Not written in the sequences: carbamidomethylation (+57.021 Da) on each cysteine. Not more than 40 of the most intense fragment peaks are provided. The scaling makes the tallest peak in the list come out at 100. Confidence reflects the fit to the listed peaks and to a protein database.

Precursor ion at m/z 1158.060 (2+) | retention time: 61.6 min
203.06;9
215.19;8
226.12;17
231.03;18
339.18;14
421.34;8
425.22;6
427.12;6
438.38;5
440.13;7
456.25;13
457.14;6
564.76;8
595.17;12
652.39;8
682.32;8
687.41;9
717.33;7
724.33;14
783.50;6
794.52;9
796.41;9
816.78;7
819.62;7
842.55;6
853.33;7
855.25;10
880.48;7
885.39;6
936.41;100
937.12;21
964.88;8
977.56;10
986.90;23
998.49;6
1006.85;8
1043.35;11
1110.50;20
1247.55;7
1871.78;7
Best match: TEITPQIVADHGLSEEEYQR
P(correct): 0.99
Alternatives: nothing close
PTMs: none | Calculated monoisotopic mass: 2314.1077 Da | Intensity explained: 58% | Bonds covered: 10 of 19 | Observed mass: 2314.105 Da | Residues whose order the peaks leave open: T1-E2, T4-I7, A9-D10, G12-S14, E17-Y18, Q19-R20
Explained peaks:
203.06: a2
231.03: b2
427.12: b4-H2O
595.17: y4
652.39: b6-H2O
717.33: y12^2
724.33: y5
783.50: b7
796.41: b15^2
853.33: y6
936.41: b9-NH3 or y16^2
977.56: y17-H2O^2
986.90: y17^2
1006.85: b18^2
1043.35: y18^2
1110.50: y9
1247.55: y10

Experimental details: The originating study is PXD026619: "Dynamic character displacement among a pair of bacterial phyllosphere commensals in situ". Species listed for the study: Rhizobium sp. Leaf68 and Sphingomonas sp. Leaf257. Protein cleavage by trypsin. MS2 spectra: HCD, acquired on Orbitrap Fusion. Low-resolution MS/MS; allow 0.5 m/z on fragment masses.